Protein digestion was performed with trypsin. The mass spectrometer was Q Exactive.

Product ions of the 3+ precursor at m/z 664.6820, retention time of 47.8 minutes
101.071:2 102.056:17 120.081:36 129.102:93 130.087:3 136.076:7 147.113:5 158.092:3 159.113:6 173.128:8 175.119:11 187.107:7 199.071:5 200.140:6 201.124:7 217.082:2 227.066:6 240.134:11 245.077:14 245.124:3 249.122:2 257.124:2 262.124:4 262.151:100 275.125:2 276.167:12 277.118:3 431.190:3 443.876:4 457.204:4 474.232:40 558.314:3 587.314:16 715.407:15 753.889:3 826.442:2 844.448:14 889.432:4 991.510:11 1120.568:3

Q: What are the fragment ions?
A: 175.12 (y1 +R), 262.15 (y2 +S), 474.23 (y4 +PD), 715.41 (y6 +KI), 844.45 (y7 +E), 991.51 (y8 +F), 1120.57 (y9 +E), 753.89 (y13^2), 245.08 (b2 +ED), 587.31 (b5 +IKT), 158.09 (y1-NH3), 245.12 (y2-NH3), 457.20 (y4-NH3), 826.44 (y7-H2O), 227.07 (b2-H2O), 102.06 (a1), 217.08 (a2), 159.11 (int VS-CO), 173.13 (int TV-CO), 187.11 (int VS), 201.12 (int TV), 249.12 (int EF-CO), 277.12 (int EF), 120.08 (immonium F)

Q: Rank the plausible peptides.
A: EDIKTVSVEFEKIPDSR
Probability: 0.99
Competing matches: none

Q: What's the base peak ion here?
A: The annotation at m/z 262.151 is y2, which stands for the last 2 residues (SR), charge 1+.

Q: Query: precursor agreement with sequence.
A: m/z (calc) = 664.6810; error = +1.5 ppm.

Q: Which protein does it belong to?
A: Uncharacterized protein (TPHV1_30160, A0A0B7GZ68, Treponema phagedenis), residues 717 to 733.